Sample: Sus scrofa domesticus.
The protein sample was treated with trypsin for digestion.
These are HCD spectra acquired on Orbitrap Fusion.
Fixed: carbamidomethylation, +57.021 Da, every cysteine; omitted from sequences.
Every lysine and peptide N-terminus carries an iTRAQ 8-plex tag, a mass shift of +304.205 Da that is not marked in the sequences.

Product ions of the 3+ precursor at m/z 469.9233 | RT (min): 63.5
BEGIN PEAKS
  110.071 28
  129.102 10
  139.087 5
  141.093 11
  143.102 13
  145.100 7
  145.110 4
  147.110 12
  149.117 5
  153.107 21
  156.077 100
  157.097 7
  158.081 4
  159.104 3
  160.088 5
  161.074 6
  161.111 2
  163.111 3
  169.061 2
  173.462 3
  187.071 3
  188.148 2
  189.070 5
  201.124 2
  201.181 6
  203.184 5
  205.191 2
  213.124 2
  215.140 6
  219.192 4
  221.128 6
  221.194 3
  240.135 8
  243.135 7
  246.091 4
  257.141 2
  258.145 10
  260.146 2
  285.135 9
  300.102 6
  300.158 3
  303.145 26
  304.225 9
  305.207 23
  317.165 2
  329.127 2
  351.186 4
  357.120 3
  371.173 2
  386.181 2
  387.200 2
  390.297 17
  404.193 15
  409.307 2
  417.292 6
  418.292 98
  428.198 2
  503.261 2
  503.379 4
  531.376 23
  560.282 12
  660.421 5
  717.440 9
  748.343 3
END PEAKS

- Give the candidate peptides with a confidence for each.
  ILEGMGVTFH
ID confidence: firm

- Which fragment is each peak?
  {"y1": 156.077, "y2": 303.145, "y3": 404.193, "y4": 503.261, "y5": 560.282, "y7": 748.343, "b1": 418.292, "b2": 531.376, "b3": 660.421, "b4": 717.440, "y2-H2O": 285.135, "y3-H2O": 386.181, "a1": 390.297, "a2": 503.379, "internal-GV-CO": 129.102, "internal-GV": 157.097, "internal-GM-CO": 161.074, "internal-EG-H2O": 169.061, "internal-EG": 187.071, "internal-GM": 189.070, "internal-VT": 201.124, "internal-LE-CO": 215.140, "internal-GVT-H2O": 240.135, "internal-LE": 243.135, "internal-GMG": 246.091, "internal-GVT": 258.145, "internal-LEG": 300.158, "immonium H": 110.071}

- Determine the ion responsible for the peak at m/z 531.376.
  The signal at m/z 531.376 corresponds to b2, namely the first 2 residues (IL), charge 1+.

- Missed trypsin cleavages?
  There are none.